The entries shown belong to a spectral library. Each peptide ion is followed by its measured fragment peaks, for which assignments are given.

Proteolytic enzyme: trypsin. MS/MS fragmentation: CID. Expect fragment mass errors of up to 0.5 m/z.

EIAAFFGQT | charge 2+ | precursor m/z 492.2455
287.04 [11] y3-H2O
288.08 [3]
296.07 [3] b3-H2O
305.03 [10] y3
339.09 [3]
356.98 [4]
367.02 [17] b4-H2O
368.03 [5] b4-H2O 13C
385.09 [8] b4
402.04 [4]
403.08 [3]
432.68 [5]
434.04 [8] y4-H2O
434.94 [6]
451.99 [37] y4
452.98 [10] y4 13C
455.97 [3]
457.01 [5]
472.00 [19]
472.70 [8]
473.95 [26]
474.80 [33]
475.87 [7]
477.03 [4]
477.94 [7]
479.74 [5]
480.79 [4]
482.46 [10]
483.11 [100] p-H2O(2+)
483.81 [76]
485.15 [6]
486.33 [3]
514.09 [12] b5-H2O
515.06 [8]
520.98 [3]
529.07 [3]
532.06 [42] b5
533.09 [17] b5 13C
534.12 [3]
537.42 [3]
581.05 [12] y5-H2O
582.07 [8]
582.88 [3]
588.16 [10]
595.19 [4]
599.08 [17] y5
600.03 [7] y5 13C
617.31 [8]
618.15 [3]
630.06 [3]
644.59 [8]
645.35 [7]
646.67 [5]
661.10 [5] b6-H2O
666.15 [3]
670.01 [4]
679.13 [29] b6
680.11 [13] b6 13C
688.35 [4]
741.11 [3] y7
776.05 [4]
864.20 [16] b8
865.13 [9] b8 13C
866.11 [3]
Confidence in the match: very high

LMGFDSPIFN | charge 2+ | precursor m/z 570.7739
262.93 [10] y2-NH3
279.98 [27] y2
280.86 [5]
353.10 [5]
402.99 [5]
416.79 [5]
421.32 [7]
449.01 [5] b4
470.73 [6]
472.75 [5]
476.67 [8]
480.04 [5]
490.13 [88] y4
491.05 [30] y4 13C
496.94 [6]
504.49 [6]
507.91 [7]
513.07 [6]
514.27 [5]
522.54 [8]
538.65 [5]
541.09 [6]
545.15 [8]
547.37 [8]
548.83 [5]
550.43 [9]
552.06 [21]
552.93 [24]
553.89 [19]
555.35 [16]
556.19 [5]
557.74 [32]
558.50 [12]
560.37 [58]
561.27 [100] p-H2O(2+)
562.20 [42]
563.10 [33]
563.95 [17]
565.02 [15]
577.03 [16] y5
578.11 [8]
579.22 [7]
633.01 [12] b6-H2O
633.86 [8]
635.21 [33]
646.74 [5]
651.09 [66] b6
651.99 [22] b6 13C
653.13 [25]
654.92 [8]
692.06 [14] y6
697.57 [5]
711.35 [5]
719.45 [7]
741.67 [6]
797.72 [5]
799.90 [6]
804.08 [6]
861.17 [59] b8
861.99 [24] b8 13C
863.00 [7]
1008.10 [37] b9
1009.00 [44]
1009.94 [16]
Confidence in the match: very high

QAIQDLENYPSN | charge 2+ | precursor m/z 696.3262
299.06 [15]
317.03 [97] y3
460.06 [12]
477.05 [33]
480.04 [12] y4
488.19 [12]
534.16 [16]
535.21 [16]
545.16 [13]
556.08 [13] b5
577.26 [16]
584.67 [25]
587.10 [20]
591.09 [18]
594.06 [13] y5
596.12 [15]
605.14 [15]
626.64 [16]
632.10 [14]
633.00 [13]
642.87 [14]
649.20 [18]
651.40 [24]
655.01 [14]
656.98 [15]
666.00 [23]
666.99 [15]
668.39 [14]
669.18 [38] b6
670.19 [15] b6 13C
672.17 [45]
673.19 [24]
674.28 [19]
676.06 [19]
677.93 [65]
678.87 [63]
679.90 [56]
681.50 [18]
685.83 [13]
686.90 [84] p-H2O(2+)
687.80 [84]
688.63 [30]
689.41 [13]
714.21 [17]
720.11 [17]
722.94 [34] y6
723.96 [14] y6 13C
789.17 [12]
795.38 [19]
798.01 [16] b7
829.03 [23]
858.21 [32]
890.15 [17]
914.18 [19]
932.06 [12]
942.44 [16]
951.04 [17] y8
976.07 [12]
1033.19 [17]
1075.18 [100] b9
1076.22 [67] b9 13C
1077.19 [18]
1079.02 [17]
1079.99 [12]
Confidence in the match: very high

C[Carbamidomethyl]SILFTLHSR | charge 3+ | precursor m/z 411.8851
200.30 [5]
220.05 [7]
247.94 [9] b2
261.95 [26] y2
262.76 [6]
284.32 [11]
298.93 [4]
301.04 [4]
307.17 [7]
308.19 [4]
316.05 [4]
333.03 [7]
333.70 [8]
342.98 [5]
360.92 [5]
371.83 [4]
373.87 [5]
375.72 [23]
380.72 [24] y6(2+)
381.72 [4]
382.70 [4]
388.04 [5]
391.13 [15]
391.96 [7]
392.94 [6]
394.13 [13]
394.97 [7]
396.05 [3]
397.25 [6]
399.23 [29] y3
400.05 [31]
401.05 [7]
402.05 [11]
402.73 [10]
405.10 [8]
405.96 [100] p-H2O(3+)
420.06 [8]
421.06 [4]
428.18 [10]
437.25 [46] y7(2+)
438.21 [8]
450.29 [5]
451.17 [6]
460.29 [19]
484.76 [5]
485.80 [5]
491.49 [8]
493.78 [56] y8(2+)
494.65 [7]
503.16 [6]
512.30 [6] y4
537.36 [16] y9(2+)
552.92 [4]
560.57 [10]
561.45 [5]
566.13 [7]
567.04 [10]
568.01 [5]
608.55 [5]
609.39 [4]
613.12 [6]
614.06 [4]
665.14 [12]
666.11 [6]
Confidence in the match: very high

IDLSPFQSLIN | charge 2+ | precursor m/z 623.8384
221.00 [21]
246.09 [22] y2
295.00 [23]
314.10 [13] a3
341.94 [8] b3
359.06 [6] y3
368.96 [18]
384.16 [10]
411.04 [23] b4-H2O
429.08 [67] b4
430.06 [21] b4 13C
446.08 [92] y4
447.05 [27] y4 13C
485.39 [8]
500.98 [7]
503.05 [6]
533.91 [8]
548.20 [8]
557.81 [40]
558.60 [7]
574.18 [12] y5
575.84 [7]
579.02 [8]
588.90 [9]
596.50 [6]
597.72 [11]
602.90 [9]
603.88 [10]
605.16 [17]
606.00 [23]
606.86 [53]
607.93 [20]
608.94 [16]
611.06 [16]
612.08 [17]
612.91 [15]
613.81 [12]
614.78 [50] p-H2O(2+)
615.84 [17]
616.72 [20]
673.21 [11] b6
674.28 [7]
730.67 [8]
783.16 [8] b7-H2O
784.25 [12] b7-NH3
801.12 [100] b7
802.12 [49] b7 13C
803.04 [18]
804.45 [10]
805.24 [7]
818.14 [100] y7
819.15 [59] y7 13C
820.14 [16]
863.69 [7]
888.19 [8]
889.21 [7]
905.19 [12] y8
1001.16 [23] b9
1002.15 [13] b9 13C
1003.11 [7]
1097.23 [6] b10-NH3
1114.27 [63] b10
1115.21 [40] b10 13C
1116.21 [18]
Confidence in the match: very high